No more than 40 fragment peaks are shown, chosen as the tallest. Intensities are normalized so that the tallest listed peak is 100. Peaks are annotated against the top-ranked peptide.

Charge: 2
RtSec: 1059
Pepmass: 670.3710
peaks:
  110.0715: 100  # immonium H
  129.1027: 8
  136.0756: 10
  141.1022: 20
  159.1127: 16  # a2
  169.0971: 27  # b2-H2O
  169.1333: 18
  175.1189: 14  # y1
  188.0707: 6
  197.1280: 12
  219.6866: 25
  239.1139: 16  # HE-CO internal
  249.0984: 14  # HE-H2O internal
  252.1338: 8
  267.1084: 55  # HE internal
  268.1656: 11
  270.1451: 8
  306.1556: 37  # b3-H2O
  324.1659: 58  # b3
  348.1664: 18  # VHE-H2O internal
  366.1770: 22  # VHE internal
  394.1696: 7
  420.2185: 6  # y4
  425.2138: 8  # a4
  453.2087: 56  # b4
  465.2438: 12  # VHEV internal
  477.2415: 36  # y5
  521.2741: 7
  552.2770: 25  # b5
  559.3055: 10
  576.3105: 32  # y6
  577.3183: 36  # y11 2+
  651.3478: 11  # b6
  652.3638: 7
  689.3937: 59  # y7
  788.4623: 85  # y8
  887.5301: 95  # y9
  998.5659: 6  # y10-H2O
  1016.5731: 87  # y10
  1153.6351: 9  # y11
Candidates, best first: {"SVHEVVLVGGSTR": "very strong, 99%"}
Monoisotopic mass: 1338.7256 Da
Mass error: +1.4 ppm
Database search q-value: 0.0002
Protein match: Heat shock 70 kDa protein (P11144)
Protein positions: 343-355
Organism: Plasmodium falciparum
Measured neutral mass: 1338.727 Da
Residues the ladder does not order: S1-V2, G10-T12

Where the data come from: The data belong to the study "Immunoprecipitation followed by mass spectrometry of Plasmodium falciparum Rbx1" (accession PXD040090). The material is from Plasmodium falciparum 3D7. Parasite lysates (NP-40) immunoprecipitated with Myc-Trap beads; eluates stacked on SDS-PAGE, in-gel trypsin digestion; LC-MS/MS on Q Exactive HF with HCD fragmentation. Conditions of this sample: genotype: episomal PfRbx1-myc expression; treatment: Myc-Trap immunoprecipitation; extract: anti-Myc immunoprecipitate eluate. The proteins underwent trypsin digestion. For these measurements the instrument was Q Exactive HF and fragmentation was done by HCD.